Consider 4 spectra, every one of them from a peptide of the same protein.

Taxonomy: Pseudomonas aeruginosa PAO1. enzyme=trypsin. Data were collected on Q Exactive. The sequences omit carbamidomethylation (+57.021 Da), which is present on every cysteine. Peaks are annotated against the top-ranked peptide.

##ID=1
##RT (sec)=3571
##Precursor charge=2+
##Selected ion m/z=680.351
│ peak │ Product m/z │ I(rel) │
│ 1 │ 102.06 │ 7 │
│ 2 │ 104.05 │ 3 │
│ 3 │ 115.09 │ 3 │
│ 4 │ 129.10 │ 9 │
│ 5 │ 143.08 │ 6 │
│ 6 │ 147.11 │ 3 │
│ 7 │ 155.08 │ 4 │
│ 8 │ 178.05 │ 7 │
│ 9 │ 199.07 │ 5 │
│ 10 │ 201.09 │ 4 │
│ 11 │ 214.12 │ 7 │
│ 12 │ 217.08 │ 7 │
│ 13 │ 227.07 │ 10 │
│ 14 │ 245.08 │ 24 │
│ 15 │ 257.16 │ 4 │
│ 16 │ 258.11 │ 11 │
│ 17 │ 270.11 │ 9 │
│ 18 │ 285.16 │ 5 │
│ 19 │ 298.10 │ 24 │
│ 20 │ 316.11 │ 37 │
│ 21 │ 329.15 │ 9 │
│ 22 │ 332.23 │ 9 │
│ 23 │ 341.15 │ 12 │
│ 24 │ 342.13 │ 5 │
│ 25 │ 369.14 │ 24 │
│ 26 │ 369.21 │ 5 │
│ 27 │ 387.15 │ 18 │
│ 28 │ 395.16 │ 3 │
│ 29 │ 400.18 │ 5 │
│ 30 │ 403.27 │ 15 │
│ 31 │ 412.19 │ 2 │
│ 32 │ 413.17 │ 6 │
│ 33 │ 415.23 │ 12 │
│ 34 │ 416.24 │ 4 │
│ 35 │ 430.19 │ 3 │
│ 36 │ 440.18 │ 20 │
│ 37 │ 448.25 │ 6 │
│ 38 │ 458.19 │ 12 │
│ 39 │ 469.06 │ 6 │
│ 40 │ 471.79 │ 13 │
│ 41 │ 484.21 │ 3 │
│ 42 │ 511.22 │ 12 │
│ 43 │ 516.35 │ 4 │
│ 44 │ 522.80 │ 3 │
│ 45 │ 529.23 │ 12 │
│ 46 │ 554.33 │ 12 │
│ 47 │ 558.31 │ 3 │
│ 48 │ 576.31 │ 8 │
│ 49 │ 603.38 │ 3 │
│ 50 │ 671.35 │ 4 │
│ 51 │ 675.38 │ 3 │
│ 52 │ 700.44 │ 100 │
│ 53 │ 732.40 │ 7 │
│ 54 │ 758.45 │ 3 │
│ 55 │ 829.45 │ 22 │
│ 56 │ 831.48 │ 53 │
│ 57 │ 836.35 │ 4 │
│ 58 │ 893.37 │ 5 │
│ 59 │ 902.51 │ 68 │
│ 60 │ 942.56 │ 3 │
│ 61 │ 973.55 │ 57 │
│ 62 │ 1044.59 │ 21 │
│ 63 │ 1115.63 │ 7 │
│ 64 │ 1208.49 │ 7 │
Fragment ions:
y1 +K	147.11
y3 +GK	332.23
y4 +A	403.27
y5 +I	516.35
y6 +S	603.38
y7 +P	700.44
y8 +M	831.48
y8^2+	416.24
y9 +A	902.51
y10 +A	973.55
y11 +A	1044.59
y11^2+	522.80
y12 +A	1115.63
y12^2+	558.31
b2 +ED	245.08
b3 +A	316.11
b4 +A	387.15
b5 +A	458.19
b6 +A	529.23
y1-18	129.10
b2-18	227.07
b3-18	298.10
b4-18	369.14
b5-18	440.18
b6-18	511.22
a1	102.06
a2	217.08
a5	430.19
precursor-18^2+	671.35
int AA-28	115.09
int AA	143.08
int AAA	214.12
int AGK	257.16
int DAA	258.11
int AAAA	285.16
int DAAA	329.15
int PSIA	369.21
int PSIAGK	554.33
immonium M	104.05
Candidates, best first:
#1 EDAAAAMPSIAGKK	secure
Probable second peptide in the scan: SENRDYAGAEDPGVQSVSR [z=3] - y4 448.25, y5 576.31, y6 675.38, y7 732.40, y8 829.45, b7 836.35, b8 893.37, b11 1208.49

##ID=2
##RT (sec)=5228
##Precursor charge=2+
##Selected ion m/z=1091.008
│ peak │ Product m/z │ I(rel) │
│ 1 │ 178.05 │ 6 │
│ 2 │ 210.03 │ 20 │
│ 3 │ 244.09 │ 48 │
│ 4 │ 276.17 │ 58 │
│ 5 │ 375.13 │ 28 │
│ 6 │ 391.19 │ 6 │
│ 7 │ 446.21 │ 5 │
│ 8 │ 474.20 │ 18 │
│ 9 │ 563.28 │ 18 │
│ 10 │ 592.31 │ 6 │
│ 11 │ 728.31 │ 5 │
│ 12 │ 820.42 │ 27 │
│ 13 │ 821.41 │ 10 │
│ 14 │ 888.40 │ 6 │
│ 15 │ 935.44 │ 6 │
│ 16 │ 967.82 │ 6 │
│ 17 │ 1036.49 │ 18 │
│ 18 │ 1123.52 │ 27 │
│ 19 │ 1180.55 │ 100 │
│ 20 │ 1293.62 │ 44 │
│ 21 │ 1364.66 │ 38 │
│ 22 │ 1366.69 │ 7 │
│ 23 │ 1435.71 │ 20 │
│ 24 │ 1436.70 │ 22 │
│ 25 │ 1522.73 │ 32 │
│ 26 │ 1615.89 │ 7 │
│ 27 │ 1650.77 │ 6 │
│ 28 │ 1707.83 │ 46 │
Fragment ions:
y2 +TR	276.17
y3 +D	391.19
y5 +TA	563.28
y8 +SGL	820.42
y9 +D	935.44
y10 +T	1036.49
y11 +S	1123.52
y12 +G	1180.55
y13 +L	1293.62
y14 +A	1364.66
y15 +A	1435.71
y16 +S	1522.73
y17 +Q	1650.77
y18 +G	1707.83
b3 +DGA	244.09
b4 +M	375.13
b5 +V	474.20
b10	888.40
b8-18	728.31
a5	446.21
y15 M+1	1436.70
Candidates, best first:
#1 DGAMVGQSAALGSTDSGLTADTR	secure

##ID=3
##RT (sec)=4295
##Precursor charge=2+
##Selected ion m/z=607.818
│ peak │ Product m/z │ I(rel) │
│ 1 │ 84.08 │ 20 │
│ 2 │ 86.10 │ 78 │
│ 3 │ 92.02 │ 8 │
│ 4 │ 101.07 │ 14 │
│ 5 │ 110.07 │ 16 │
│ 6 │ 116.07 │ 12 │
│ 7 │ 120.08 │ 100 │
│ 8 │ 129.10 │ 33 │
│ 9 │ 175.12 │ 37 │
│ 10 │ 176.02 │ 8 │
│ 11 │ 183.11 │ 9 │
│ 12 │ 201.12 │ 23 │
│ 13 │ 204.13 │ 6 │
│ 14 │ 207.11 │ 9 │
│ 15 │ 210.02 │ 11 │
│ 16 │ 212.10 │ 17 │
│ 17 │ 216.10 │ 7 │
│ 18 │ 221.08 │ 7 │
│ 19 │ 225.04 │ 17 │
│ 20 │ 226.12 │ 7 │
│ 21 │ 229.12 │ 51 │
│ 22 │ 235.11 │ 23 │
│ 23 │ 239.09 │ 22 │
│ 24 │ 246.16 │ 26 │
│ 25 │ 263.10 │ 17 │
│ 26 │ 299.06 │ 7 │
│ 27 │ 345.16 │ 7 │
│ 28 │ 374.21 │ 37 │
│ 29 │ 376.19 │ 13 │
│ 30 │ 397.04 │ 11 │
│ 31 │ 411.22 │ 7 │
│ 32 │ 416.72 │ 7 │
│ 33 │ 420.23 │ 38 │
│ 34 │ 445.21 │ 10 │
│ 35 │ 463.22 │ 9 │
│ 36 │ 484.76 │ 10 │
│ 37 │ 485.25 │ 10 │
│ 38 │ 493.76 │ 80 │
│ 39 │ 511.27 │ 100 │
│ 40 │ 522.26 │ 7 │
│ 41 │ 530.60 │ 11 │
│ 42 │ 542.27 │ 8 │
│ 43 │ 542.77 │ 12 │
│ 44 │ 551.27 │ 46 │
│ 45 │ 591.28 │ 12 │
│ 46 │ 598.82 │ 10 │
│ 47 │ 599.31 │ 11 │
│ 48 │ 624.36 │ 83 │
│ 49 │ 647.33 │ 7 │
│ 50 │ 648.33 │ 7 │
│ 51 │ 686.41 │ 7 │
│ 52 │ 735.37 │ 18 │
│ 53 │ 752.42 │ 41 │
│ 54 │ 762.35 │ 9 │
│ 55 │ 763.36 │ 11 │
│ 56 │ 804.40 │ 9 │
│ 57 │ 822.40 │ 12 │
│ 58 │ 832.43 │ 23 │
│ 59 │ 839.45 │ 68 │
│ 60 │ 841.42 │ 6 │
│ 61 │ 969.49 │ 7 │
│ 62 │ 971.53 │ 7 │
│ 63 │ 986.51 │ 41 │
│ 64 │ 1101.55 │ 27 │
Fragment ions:
y1 +R	175.12
y2 +A	246.16
y3 +Q	374.21
y4 +H	511.27
y5 +L	624.36
y6 +Q	752.42
y7 +S	839.45
y7^2+	420.23
y8 +F	986.51
y8^2+	493.76
y9 +D	1101.55
y9^2+	551.27
b2 +ID	229.12
b3 +F	376.19
b4 +S	463.22
b5 +Q	591.28
b7 +LH	841.42
b8 +Q	969.49
y7-18^2+	411.22
y8-18^2+	484.76
y9-18^2+	542.27
y9-17^2+	542.77
b4-18	445.21
a2	201.12
precursor-18^2+	598.82
precursor-17^2+	599.31
int FS-28	207.11
int SQ	216.10
int FS	235.11
int DF	263.10
immonium L/I	86.10
immonium Q	101.07
immonium H	110.07
immonium F	120.08
y8-18^2+ M+1	485.25
Candidates, best first:
#1 IDFSQLHQAR	secure

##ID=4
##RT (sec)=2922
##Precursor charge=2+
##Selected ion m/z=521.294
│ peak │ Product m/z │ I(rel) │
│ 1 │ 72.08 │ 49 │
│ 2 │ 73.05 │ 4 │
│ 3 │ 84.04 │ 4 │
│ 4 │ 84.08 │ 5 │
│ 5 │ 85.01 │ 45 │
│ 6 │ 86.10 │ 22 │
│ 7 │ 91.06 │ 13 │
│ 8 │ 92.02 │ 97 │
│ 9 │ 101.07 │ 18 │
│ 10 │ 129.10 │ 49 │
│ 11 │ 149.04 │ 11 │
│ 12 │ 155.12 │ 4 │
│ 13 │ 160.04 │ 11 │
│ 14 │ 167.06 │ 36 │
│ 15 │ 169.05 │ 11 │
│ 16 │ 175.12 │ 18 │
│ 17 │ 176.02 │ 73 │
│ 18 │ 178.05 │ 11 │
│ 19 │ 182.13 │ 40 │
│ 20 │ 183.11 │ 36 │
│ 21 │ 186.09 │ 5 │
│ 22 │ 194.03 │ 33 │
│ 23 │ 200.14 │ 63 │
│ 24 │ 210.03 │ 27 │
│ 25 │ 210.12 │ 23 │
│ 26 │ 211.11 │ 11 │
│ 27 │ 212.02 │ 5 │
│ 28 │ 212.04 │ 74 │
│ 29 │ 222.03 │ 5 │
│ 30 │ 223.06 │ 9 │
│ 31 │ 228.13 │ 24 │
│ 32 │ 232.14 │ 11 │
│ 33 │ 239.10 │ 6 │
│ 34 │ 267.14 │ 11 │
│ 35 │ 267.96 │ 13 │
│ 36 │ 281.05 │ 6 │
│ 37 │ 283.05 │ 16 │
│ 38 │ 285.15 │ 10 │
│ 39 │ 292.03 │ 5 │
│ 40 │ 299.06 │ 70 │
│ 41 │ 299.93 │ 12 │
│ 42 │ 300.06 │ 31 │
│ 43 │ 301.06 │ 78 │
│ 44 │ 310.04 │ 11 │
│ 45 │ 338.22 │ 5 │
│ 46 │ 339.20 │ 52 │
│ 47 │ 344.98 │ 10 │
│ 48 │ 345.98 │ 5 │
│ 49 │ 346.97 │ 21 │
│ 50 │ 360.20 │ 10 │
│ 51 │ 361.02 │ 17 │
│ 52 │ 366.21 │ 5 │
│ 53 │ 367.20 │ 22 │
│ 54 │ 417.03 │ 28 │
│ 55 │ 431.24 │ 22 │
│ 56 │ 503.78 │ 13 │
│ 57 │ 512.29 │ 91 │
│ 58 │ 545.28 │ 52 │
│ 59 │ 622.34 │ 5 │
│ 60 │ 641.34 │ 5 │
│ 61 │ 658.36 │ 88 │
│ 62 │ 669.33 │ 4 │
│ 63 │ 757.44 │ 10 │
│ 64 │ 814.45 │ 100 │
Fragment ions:
y1 +R	175.12
y2 +G	232.14
y3 +Q	360.20
y4 +A	431.24
y5 +N	545.28
y6 +L	658.36
y7 +V	757.44
y8 +G	814.45
b2 +QV	228.13
b3 +G	285.15
y6-17	641.34
b2-18	210.12
b2-17	211.11
b3-18	267.14
b4-18	366.21
b4-17	367.20
a1	101.07
a2	200.14
precursor-18^2+	512.29
immonium V	72.08
immonium Q-17	84.04
immonium L/I	86.10
Candidates, best first:
#1 QVGVLNAQGR	secure

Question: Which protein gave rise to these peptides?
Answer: chitinase (chiC, Q9I1H5).

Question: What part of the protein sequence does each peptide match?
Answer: IDFSQLHQAR (4-13), EDAAAAMPSIAGKK (14-27), QVGVLNAQGR (90-99), DGAMVGQSAALGSTDSGLTADTR (380-402).

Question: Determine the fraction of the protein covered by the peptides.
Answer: 12% (57 of 483 residues).